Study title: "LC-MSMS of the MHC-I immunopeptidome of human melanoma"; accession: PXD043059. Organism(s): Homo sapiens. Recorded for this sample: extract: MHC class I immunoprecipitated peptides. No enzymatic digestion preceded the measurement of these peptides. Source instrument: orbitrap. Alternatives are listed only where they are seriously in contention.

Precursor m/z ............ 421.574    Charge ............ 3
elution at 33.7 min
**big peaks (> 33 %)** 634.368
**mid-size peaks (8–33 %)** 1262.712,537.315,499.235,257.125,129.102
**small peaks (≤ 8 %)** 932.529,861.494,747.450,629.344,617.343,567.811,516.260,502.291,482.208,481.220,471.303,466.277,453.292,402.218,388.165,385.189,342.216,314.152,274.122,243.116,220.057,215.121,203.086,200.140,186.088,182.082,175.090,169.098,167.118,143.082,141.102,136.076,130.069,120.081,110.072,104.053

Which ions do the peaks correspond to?
104.053 immonium M, 136.076 immonium Y, 141.102 int(PA-CO), 143.082 int(AA), 169.098 int(PA), 175.090 int(MA-CO), 182.082 y(1), 186.088 int(AN), 200.140 int(AK), 203.086 int(MA), 243.116 b(2)-NH3, 257.125 int(AAN), 274.122 int(MAA), 314.152 b(3)-NH3, 385.189 b(4)-NH3, 388.165 int(MAAN), 402.218 b(4), 453.292 int(PAKR), 466.277 y(3), 499.235 b(5)-NH3, 502.291 y(9)++, 516.260 b(5), 537.315 y(4), 567.811 y(10)++, 617.343 y(5)-NH3, 629.344 b(6), 634.368 y(5), 747.450 y(6), 861.494 y(7), 932.529 y(8), 1262.712 precursor

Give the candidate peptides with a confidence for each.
{"KMAANIPAKRY": "99%"}

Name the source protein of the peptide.
Kelch repeat and BTB domain-containing protein 2 (KBTBD2, Q8IY47), residues 510 to 520.

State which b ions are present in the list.
b4, b5 and b6.

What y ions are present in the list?
y1, y3, y4, y5, y6, y7, y8, y9 and y10.